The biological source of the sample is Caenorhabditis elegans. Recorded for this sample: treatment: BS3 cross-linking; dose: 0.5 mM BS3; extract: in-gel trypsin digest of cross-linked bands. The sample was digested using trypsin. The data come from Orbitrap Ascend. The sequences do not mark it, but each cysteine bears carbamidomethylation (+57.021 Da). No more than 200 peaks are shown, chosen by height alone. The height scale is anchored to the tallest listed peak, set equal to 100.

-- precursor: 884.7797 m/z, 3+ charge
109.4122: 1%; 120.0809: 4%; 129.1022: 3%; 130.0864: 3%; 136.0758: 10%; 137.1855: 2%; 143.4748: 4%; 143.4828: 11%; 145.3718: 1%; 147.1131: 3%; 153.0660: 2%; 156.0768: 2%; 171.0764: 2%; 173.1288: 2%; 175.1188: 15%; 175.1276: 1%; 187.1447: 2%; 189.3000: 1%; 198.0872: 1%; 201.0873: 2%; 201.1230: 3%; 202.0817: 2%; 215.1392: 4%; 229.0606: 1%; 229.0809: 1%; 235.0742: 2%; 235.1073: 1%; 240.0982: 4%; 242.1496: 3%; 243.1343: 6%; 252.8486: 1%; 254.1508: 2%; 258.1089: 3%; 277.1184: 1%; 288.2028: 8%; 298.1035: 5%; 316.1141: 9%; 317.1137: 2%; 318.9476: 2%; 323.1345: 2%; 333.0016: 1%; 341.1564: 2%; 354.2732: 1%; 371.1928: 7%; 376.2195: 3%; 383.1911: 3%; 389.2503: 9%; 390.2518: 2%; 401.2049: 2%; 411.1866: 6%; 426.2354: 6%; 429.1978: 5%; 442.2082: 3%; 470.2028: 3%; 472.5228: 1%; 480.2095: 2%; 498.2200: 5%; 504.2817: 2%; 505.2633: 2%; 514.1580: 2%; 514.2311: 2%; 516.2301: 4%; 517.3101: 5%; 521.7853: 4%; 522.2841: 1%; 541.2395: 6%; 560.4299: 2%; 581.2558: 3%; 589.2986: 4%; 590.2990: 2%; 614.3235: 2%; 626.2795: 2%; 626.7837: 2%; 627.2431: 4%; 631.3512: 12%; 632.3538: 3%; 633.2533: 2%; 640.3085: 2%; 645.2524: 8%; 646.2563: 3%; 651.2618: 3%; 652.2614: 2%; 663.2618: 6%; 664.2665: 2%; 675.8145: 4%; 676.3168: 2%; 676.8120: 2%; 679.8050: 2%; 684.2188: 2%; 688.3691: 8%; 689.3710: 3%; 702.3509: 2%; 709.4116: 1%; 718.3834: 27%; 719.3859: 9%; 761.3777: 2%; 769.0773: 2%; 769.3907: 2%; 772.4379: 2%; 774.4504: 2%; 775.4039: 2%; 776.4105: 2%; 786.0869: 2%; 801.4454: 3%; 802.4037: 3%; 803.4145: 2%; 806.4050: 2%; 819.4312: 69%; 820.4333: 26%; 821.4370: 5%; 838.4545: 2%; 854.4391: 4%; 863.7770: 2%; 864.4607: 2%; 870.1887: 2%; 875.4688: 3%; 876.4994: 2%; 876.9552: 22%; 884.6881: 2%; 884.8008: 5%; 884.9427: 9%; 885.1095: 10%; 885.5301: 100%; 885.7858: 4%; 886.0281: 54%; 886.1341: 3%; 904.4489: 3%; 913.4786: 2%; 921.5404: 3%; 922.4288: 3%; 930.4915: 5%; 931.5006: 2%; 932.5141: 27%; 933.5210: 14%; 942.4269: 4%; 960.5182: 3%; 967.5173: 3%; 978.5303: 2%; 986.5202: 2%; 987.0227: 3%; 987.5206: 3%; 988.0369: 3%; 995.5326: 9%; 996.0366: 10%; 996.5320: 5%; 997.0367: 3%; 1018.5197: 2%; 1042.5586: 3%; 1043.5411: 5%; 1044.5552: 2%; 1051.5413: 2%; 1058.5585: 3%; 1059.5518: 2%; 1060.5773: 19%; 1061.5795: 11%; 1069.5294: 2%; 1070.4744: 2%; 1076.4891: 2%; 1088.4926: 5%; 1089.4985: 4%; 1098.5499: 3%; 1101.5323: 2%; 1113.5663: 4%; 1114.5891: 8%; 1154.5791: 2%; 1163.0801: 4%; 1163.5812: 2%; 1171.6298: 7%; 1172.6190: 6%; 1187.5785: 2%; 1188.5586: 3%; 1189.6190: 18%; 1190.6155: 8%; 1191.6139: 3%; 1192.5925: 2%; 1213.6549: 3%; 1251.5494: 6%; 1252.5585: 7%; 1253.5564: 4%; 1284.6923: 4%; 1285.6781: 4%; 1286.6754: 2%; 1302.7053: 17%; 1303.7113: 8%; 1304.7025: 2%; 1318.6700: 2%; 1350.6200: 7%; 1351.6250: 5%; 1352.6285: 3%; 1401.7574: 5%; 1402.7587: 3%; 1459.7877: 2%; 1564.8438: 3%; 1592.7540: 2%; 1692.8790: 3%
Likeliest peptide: TDS(fo)LSMPSIQYVLEQLTSNQTLR (less likely); else TDSLS(fo)MPSIQYVLEQLTSNQTLR (less likely); else T(fo)DSLSMPSIQYVLEQLTSNQTLR (less likely)
The fragments leave the site open.
Assigned peaks (best match):
mz,ion
175.1188,y1
288.2028,y2
389.2503,y3
517.3101,y4
631.3512,y5
718.3834,y6
819.4312,y7
932.5141,y8
1060.5773,y9
1189.6190,y10
1302.7053,y11
1401.7574,y12
1564.8438,y13
1692.8790,y14
995.5326,y17²⁺
663.2618,b6
1088.4926,b10
1251.5494,b11
1350.6200,b12
1592.7540,b14
614.3235,y5-NH3
802.4037,y7-NH3
1042.5586,y9-H2O
1043.5411,y9-NH3
521.7853,y9-H2O²⁺
1284.6923,y11-H2O
1285.6781,y11-NH3
986.5202,y17-H2O²⁺
645.2524,b6-H2O
942.4269,b9-H2O
1070.4744,b10-H2O
173.1288,int LS-CO
187.1447,int LT-CO
201.1230,int LS
202.0817,int SN
215.1392,int LT
240.0982,int EQ-H2O
242.1496,int IQ
243.1343,int LE
258.1089,int EQ
371.1928,int LEQ
376.2195,int YVL
426.2354,int PSIQ
504.2817,int IQYV
505.2633,int YVLE
589.2986,int PSIQY
688.3691,int PSIQYV
136.0758,imm(Y)
390.2518,y3 M+1
522.2841,y9-H2O²⁺ M+1
590.2990,int PSIQY M+1
632.3538,y5 M+1
646.2563,b6-H2O M+1
664.2665,b6 M+1
689.3710,int PSIQYV M+1
719.3859,y6 M+1
820.4333,y7 M+1
821.4370,y7 M+2
933.5210,y8 M+1
987.0227,y17-H2O²⁺ M+1
987.5206,y17-H2O²⁺ M+2
996.0366,y17²⁺ M+1
996.5320,y17²⁺ M+2
997.0367,y17²⁺ M+3
1061.5795,y9 M+1
1089.4985,b10 M+1
1190.6155,y10 M+1
1191.6139,y10 M+2
1252.5585,b11 M+1
1253.5564,b11 M+2
1286.6754,y11-NH3 M+1
1303.7113,y11 M+1
1351.6250,b12 M+1
1352.6285,b12 M+2
1402.7587,y12 M+1